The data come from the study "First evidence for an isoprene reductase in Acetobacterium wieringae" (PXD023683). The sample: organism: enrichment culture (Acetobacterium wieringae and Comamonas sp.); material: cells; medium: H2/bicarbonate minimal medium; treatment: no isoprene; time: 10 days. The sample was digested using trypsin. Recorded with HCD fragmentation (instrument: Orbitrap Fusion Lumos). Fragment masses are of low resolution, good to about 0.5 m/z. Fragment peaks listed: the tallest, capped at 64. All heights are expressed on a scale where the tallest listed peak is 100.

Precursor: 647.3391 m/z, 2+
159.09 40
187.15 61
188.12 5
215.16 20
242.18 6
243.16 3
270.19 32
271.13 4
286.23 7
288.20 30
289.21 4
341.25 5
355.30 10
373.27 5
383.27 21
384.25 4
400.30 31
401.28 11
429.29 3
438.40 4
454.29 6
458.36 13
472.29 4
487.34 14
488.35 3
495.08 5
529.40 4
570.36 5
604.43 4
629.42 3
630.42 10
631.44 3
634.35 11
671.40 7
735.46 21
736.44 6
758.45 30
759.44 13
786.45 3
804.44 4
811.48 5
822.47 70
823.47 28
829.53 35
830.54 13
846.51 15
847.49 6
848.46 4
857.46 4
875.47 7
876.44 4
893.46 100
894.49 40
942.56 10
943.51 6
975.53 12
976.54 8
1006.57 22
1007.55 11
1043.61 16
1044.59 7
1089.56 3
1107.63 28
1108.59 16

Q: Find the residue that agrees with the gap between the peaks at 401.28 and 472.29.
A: The step is 71.01; alanine (A) has residue mass 71.04 and matches it.

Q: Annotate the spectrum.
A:
  159.09 a2
  187.15 b2
  270.19 b3-H2O
  286.23 y3-NH3
  288.20 b3
  373.27 a4
  383.27 b4-H2O or y4-NH3
  400.30 y4
  401.28 b4
  454.29 b5-H2O
  472.29 b5
  487.34 y5
  488.35 y5 M+1
  634.35 y6
  735.46 y7
  736.44 y7 M+1
  804.44 y8-H2O
  822.47 y8
  823.47 y8 M+1
  875.47 y9-H2O
  893.46 y9
  1006.57 y10
  1007.55 y10 M+1
  1089.56 y11-H2O
  1107.63 y11
  1108.59 y11 M+1

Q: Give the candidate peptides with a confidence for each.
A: SVTLASTM[+15.9949]SPGVK
Conf.: 0.99

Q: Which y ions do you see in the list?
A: y4, y5, y6, y7, y8, y9, y10 and y11.